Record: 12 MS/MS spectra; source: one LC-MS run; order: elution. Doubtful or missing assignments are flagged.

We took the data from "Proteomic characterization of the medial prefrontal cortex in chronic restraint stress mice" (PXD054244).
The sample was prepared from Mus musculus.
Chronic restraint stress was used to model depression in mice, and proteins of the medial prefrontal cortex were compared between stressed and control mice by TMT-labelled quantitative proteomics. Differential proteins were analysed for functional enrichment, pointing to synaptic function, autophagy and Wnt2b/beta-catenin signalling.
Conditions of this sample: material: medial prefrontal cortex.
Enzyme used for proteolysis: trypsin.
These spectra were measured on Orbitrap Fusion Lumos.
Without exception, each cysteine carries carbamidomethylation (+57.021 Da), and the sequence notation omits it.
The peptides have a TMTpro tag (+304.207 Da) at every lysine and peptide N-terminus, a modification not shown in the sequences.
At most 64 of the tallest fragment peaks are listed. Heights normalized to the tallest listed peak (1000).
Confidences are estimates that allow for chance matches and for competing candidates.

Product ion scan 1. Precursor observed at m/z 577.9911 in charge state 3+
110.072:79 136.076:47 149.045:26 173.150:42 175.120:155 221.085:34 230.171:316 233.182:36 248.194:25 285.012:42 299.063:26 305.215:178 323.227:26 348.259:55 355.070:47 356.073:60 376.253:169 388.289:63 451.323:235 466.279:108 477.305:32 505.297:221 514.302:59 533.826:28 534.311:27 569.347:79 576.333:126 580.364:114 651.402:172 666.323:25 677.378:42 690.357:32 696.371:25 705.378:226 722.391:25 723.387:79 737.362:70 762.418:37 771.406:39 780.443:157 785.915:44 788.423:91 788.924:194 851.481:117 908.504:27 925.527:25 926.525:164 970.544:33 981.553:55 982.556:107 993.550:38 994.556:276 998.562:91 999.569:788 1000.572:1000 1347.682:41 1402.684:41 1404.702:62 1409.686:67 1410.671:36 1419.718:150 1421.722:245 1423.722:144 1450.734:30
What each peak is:
- 305.215: cleaved tag
- 175.120: y1+
- 569.347: b5++
- 737.362: y6+
- 136.076: imm Y
- 533.826: b4++
- 666.323: y5+
Best match: EKEAAYQER - 90%
Precursor error: +3.8 ppm
Matched intensity: 8%
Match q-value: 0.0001
From protein: RNA-binding protein 25 (Rbm25, B2RY56)

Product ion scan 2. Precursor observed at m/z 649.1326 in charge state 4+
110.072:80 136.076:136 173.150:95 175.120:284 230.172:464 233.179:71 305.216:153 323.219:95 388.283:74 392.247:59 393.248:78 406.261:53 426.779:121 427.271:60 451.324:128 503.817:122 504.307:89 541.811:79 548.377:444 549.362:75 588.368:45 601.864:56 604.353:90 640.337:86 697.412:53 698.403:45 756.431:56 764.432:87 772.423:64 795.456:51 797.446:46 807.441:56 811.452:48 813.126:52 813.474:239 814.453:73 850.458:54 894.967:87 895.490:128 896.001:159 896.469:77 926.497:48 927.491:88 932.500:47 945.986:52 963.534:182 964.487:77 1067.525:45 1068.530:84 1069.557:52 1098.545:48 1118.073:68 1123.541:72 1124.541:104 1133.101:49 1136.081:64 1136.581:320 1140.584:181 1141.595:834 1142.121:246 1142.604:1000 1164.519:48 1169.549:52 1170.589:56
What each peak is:
- 548.377: y2+
- 305.216: cleaved tag
- 451.324: y1+
- 541.811: b4++
- 756.431: y7++
- 406.261: b1+
Best match: TKEDEWKDTPK - 90%
Precursor error: +4.1 ppm
Matched intensity: 11%
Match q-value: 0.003
From protein: Intermembrane lipid transfer protein VPS13C (Vps13c, Q8BX70)

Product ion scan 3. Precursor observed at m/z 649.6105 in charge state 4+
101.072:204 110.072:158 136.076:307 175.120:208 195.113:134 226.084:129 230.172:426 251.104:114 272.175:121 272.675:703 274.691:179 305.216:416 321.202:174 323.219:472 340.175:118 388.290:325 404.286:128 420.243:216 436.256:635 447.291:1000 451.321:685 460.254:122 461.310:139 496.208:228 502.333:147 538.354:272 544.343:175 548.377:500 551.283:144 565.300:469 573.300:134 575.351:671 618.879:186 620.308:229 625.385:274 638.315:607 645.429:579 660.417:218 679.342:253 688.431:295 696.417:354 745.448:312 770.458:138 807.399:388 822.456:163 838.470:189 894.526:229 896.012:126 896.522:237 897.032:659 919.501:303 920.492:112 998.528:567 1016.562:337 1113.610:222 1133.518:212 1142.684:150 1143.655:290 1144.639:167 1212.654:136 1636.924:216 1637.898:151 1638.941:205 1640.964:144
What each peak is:
- 436.256: b1+
- 998.528: y10+
- 565.300: b2+
- 305.216: cleaved tag
- 807.399: b4+
- 679.342: b3+
- 175.120: y1+
- 101.072: imm Q
- 838.470: y14++
- 573.300: y5+
- 920.492: b5+
Best match: MENQLSASKPTGGLPETAR - 90%
Precursor error: +5.6 ppm
Matched intensity: 19%
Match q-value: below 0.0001
From protein: Microtubule-actin cross-linking factor 1, isoforms 6/7 (Macf1, Q69ZZ9)

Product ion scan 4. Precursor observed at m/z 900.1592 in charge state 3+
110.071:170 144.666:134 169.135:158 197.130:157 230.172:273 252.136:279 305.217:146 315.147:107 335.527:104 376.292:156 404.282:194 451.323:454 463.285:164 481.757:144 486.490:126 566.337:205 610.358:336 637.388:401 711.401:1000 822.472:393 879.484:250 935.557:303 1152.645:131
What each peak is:
- 711.401: b4+
- 451.323: y1+
- 637.388: y3+
- 822.472: y5+
- 610.358: b3+
- 935.557: y6+
- 879.484: b6+
- 566.337: y8++
- 463.285: b2+
- 169.135: internal PV-CO
- 197.130: internal PV
- 305.217: cleaved tag
- 1152.645: b9+
Best match: SAFTPATATGSSPSPVLGQGEK - 90%
Precursor error: +3.2 ppm
Matched intensity: 71%
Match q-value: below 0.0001
From protein: Intersectin-1 (Itsn1, Q9Z0R4)

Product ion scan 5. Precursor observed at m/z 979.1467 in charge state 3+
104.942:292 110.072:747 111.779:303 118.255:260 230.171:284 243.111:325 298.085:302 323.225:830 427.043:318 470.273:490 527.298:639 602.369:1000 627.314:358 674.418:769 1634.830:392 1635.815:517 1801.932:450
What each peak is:
- 602.369: y6+
- 674.418: b3+
- 110.072: imm H
- 527.298: b6++
- 470.273: b5++
- 627.314: b8-H2O++
- 243.111: internal QN
Best match: LQQHQNMSASMTEAEDLDGGSLLR - 60%

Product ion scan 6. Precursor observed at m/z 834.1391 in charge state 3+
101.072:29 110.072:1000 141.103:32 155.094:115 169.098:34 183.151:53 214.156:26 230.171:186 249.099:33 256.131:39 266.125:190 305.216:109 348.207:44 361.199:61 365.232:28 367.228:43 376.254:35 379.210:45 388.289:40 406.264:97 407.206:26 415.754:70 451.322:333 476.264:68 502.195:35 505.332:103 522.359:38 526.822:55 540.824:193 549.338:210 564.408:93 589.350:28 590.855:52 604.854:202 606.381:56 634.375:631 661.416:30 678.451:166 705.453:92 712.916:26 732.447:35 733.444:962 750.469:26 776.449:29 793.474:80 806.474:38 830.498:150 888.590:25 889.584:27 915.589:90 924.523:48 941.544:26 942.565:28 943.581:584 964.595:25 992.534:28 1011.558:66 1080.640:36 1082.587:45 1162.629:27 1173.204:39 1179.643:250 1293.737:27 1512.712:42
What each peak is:
- 110.072: imm H
- 733.444: b4+
- 634.375: b3+
- 943.581: b6+
- 451.322: y1+
- 1179.643: y8+
- 604.854: b8++
- 540.824: b7++
- 266.125: internal HQ
- 678.451: y3+
- 830.498: b5+
- 305.216: cleaved tag
- 505.332: b2+
- 406.264: b1+
- 564.408: y2+
- 705.453: a4+
- 915.589: a6+
- 793.474: y4+
- 476.264: internal PIHQ
- 1011.558: y6+
- 606.381: a3+
- 924.523: y5+
- 1082.587: y7+
- 379.210: internal IHQ
- 348.207: internal PIH
- 256.131: internal PAS
- 1080.640: b7+
- 502.195: internal PASMD
- 169.098: internal PA
- 141.103: internal PA-CO
- 661.416: y3-NH3+
- 776.449: y4-NH3+
- 101.072: imm Q
- 589.350: internal PIHQL
Best match: TVEVPIHQLPASMDNLK - 90%
Precursor error: -2.5 ppm
Matched intensity: 80%
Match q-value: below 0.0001
From protein: Transmembrane protein with metallophosphoesterase domain (Tmppe, D3Z286)

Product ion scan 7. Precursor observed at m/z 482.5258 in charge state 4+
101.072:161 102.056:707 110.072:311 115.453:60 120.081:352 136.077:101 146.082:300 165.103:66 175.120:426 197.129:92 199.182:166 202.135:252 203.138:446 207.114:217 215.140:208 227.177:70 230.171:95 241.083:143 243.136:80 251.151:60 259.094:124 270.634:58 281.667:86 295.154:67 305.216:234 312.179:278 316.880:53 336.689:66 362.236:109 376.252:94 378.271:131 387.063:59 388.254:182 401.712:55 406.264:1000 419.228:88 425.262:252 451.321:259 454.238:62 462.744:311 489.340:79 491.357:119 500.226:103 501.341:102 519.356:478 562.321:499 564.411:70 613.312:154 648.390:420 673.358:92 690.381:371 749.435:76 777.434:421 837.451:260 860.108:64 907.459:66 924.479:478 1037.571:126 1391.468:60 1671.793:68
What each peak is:
- 406.264: b1+
- 102.056: imm E
- 562.321: y4+
- 924.479: y7+
- 175.120: y1+
- 777.434: b4+
- 648.390: b3+
- 690.381: y5+
- 120.081: imm F
- 110.072: imm H
- 462.744: y7++
- 312.179: y2+
- 837.451: y6+
- 425.262: y3+
- 305.216: cleaved tag
- 215.140: internal IE-CO
- 199.182: internal II-CO
- 101.072: imm Q
- 241.083: internal EE-H2O
- 378.271: a1+
- 1037.571: y8+
- 259.094: internal EE
- 491.357: a2+
- 500.226: internal SFQH
- 501.341: b2-H2O+
- 673.358: y5-NH3+
- 419.228: y6++
- 281.667: y4++
- 243.136: internal IE
- 749.435: a4+
- 227.177: internal II
- 295.154: y2-NH3+
- 907.459: y7-NH3+
- 454.238: y7-NH3++
- 251.151: internal HL
Best match: TIEEIISFQHLHR - 99%
Precursor error: +4.8 ppm
Matched intensity: 70%
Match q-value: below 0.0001
From protein: Volume-regulated anion channel subunit LRRC8A (Lrrc8a, Q80WG5)

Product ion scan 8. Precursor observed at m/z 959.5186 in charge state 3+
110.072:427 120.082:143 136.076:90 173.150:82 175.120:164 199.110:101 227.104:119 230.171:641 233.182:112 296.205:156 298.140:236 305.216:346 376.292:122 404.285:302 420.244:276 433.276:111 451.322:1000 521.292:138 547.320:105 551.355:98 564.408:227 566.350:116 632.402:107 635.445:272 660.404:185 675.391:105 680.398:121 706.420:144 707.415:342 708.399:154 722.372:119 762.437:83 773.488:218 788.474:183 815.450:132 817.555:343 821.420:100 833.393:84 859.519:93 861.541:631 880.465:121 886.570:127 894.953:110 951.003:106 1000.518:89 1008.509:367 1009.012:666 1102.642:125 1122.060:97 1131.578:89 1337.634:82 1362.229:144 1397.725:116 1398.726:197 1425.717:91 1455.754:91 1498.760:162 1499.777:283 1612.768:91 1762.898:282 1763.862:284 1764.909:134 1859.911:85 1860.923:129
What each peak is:
- 451.322: y1+
- 1009.012: b14++ iso1
- 861.541: y5+
- 1008.509: b14++
- 305.216: cleaved tag
- 404.285: b1+
- 635.445: y3+
- 298.140: internal PEA
- 564.408: y2+
- 120.082: imm F
- 376.292: a1+
- 680.398: b3+
- 951.003: b13++
- 551.355: b2+
- 1425.717: b9-NH3+
- 136.076: imm Y
Best match: VFEQGYREEPTFIDPEAIK - 90%
Precursor error: +3.0 ppm
Matched intensity: 38%
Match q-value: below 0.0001
From protein: Germ cell-specific gene 1-like protein (Gsg1l, D3Z7H4)

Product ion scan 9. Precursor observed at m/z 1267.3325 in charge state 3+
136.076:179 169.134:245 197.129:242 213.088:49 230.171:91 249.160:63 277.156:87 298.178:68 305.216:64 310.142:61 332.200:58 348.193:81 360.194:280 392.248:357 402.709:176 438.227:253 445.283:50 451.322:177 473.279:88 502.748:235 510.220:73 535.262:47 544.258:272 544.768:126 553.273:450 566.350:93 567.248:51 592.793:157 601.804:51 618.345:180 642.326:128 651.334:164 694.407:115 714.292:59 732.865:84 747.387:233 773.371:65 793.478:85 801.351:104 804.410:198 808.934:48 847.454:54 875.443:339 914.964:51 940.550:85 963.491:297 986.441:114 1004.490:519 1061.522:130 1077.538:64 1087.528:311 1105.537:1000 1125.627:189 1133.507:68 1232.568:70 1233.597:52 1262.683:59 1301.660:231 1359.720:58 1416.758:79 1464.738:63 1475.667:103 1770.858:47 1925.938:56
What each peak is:
- 1105.537: b8+
- 1004.490: b7+
- 392.248: b1+
- 875.443: b6+
- 1087.528: b8-H2O+
- 963.491: y15++
- 360.194: internal PVY
- 169.134: internal PV-CO
- 197.129: internal PV
- 747.387: b4+
- 1301.660: b10+
- 804.410: b5+
- 1125.627: y7+
- 618.345: b3+
- 136.076: imm Y
- 451.322: y1+
- 694.407: y3+
- 566.350: y2+
- 473.279: internal PVYL
- 277.156: internal YL
- 940.550: y5+
- 793.478: y4+
- 348.193: internal YLA
- 1416.758: y10+
- 510.220: internal PPDAE
- 298.178: internal TPV
- 1077.538: a8+
- 305.216: cleaved tag
- 249.160: internal YL-CO
- 1464.738: b11+
- 310.142: internal PPD
- 1262.683: y8+
- 847.454: a6+
- 914.964: y14++
- 213.088: internal PD
- 808.934: y12++
Best match: SPEEGAETPVYLALLPPDAEGPHGQFVQDK - 99%
Precursor error: +4.1 ppm
Matched intensity: 66%
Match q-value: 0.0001

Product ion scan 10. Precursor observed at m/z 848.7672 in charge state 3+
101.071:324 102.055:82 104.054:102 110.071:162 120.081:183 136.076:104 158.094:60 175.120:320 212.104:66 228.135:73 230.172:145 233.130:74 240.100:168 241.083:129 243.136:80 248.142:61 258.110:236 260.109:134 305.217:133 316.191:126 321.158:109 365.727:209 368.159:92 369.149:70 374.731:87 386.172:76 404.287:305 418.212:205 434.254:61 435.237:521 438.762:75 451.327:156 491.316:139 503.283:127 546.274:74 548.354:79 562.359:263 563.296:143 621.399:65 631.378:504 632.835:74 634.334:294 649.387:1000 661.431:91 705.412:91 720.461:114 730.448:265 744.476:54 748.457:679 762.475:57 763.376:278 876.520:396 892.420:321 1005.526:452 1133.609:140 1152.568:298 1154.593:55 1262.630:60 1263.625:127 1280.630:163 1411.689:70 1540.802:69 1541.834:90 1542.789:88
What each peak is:
- 649.387: b4+
- 748.457: b5+
- 435.237: y3+
- 631.378: b4-H2O+
- 876.520: b6+
- 101.071: imm Q
- 892.420: y7+
- 175.120: y1+
- 404.287: b1+
- 1152.568: y9+
- 634.334: y5+
- 763.376: y6+
- 730.448: b5-H2O+
- 562.359: b3+
- 258.110: internal QE
- 418.212: y3-NH3+
- 120.081: imm F
- 240.100: internal QE-H2O
- 1280.630: y10+
- 563.296: y4+
- 1133.609: b8+
- 491.316: b2+
- 260.109: internal QM
- 305.217: cleaved tag
- 720.461: a5+
- 321.158: y2-NH3+
- 136.076: imm Y
- 104.054: imm M
- 368.159: internal QEQ-H2O
- 102.055: imm E
- 243.136: internal LE
- 386.172: internal QEQ
- 546.274: y4-NH3+
- 228.135: internal VQ
- 1411.689: y11+
- 158.094: y1-NH3+
- 1262.630: y10-H2O+
Best match: VSASVQEQMQFLEEAQPYR - 99%
Precursor error: +5.8 ppm
Matched intensity: 74%
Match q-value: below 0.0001
From protein: Serine/threonine-protein kinase LMTK1 (Aatk, Q80YE4)

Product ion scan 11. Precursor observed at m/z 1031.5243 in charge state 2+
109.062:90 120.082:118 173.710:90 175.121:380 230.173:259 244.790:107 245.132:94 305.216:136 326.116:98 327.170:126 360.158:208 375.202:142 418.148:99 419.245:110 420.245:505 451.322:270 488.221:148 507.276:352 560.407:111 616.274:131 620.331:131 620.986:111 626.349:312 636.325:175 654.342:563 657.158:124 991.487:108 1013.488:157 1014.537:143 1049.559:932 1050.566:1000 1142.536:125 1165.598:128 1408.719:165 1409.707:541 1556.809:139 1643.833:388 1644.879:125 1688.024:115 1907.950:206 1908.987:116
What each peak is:
- 1050.566: y8+ iso1
- 1049.559: y8+
- 654.342: b3+
- 420.245: b1+
- 1643.833: b11+
- 175.121: y1+
- 507.276: b2+
- 626.349: a3+
- 360.158: internal PFD
- 636.325: b3-H2O+
- 1408.719: y11+
- 1013.488: b6+
- 375.202: internal FNI
- 305.216: cleaved tag
- 616.274: internal PFDQQ
- 120.082: imm F
- 419.245: y3+
- 245.132: internal LM
Best match: DSFPFDQQFNILMR - 90%
Precursor error: +1.3 ppm
Matched intensity: 63%
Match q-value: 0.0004
From protein: CLIP-associating protein 1 (Clasp1, Q80TV8)

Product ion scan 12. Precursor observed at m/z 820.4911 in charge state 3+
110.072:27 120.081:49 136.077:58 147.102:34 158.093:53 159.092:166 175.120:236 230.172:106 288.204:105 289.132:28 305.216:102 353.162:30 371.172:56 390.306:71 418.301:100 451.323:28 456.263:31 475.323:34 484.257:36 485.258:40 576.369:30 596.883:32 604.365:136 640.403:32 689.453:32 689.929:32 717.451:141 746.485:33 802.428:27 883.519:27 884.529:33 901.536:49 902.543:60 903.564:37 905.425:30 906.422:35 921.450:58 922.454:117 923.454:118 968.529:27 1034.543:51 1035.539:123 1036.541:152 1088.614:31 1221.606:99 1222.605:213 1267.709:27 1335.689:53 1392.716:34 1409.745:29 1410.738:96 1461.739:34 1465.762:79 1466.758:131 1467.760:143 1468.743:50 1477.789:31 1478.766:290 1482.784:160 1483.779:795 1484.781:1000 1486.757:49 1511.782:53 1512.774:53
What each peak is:
- 1478.766: y13-H2O+
- 175.120: y1+
- 288.204: y2+
- 305.216: cleaved tag
- 136.077: imm Y
- 158.093: y1-NH3+
- 120.081: imm F
- 903.564: b11-NH3++
- 746.485: b8++
- 689.929: b7++
- 596.883: b5++
- 640.403: b6++
- 1267.709: y11+
- 968.529: y8+
Best match: KLLNDSVLFLAAYDLR - 90%
Precursor error: +2.8 ppm
Matched intensity: 18%
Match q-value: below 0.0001
From protein: Tubulin-specific chaperone C (Tbcc, Q8VCN9)